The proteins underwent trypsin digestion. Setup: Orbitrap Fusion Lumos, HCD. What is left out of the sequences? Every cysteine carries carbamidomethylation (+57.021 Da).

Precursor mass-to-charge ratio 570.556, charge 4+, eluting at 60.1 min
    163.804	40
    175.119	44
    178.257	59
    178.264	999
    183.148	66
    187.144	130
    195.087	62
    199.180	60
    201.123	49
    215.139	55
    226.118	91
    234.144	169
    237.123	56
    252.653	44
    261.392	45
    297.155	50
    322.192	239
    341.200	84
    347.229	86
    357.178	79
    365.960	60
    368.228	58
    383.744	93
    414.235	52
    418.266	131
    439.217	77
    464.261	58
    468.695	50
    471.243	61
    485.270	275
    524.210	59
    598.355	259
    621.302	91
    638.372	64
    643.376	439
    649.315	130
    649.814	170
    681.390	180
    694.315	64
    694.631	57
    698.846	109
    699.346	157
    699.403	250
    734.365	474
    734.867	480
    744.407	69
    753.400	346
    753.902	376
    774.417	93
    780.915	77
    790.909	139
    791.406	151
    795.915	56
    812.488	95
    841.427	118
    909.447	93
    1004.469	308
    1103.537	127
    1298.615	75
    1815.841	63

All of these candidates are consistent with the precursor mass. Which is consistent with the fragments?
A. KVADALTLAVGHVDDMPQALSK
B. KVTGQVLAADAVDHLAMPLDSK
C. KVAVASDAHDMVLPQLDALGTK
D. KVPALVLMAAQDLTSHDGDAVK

A
b and y ions that find a matching peak: 21 for A, 2 for B, 2 for C and 0 for D.

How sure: confident
Peaks accounted for:
734.867	y14++ isotope
734.365	y14++
643.376	y6
753.902	b15++ isotope
753.400	b15++
1004.469	y9
485.270	b5
598.355	b6
699.403	b7
322.192	y6++
681.390	b7-H2O
649.814	y12++ isotope
234.144	y2
699.346	y13++ isotope
791.406	y15++ isotope
790.909	y15++
418.266	y4
649.315	y12++
187.144	int(LT-CO)
1103.537	y10
841.427	y16++
698.846	y13++
812.488	b8
774.417	y7
226.118	int(PQ)
347.229	y3
341.200	b7-H2O++
357.178	int(VADA)
638.372	b13++
195.087	int(GH)
464.261	b14+++
215.139	int(LT)
414.235	b4
297.155	int(PQA)
201.123	y4-NH3++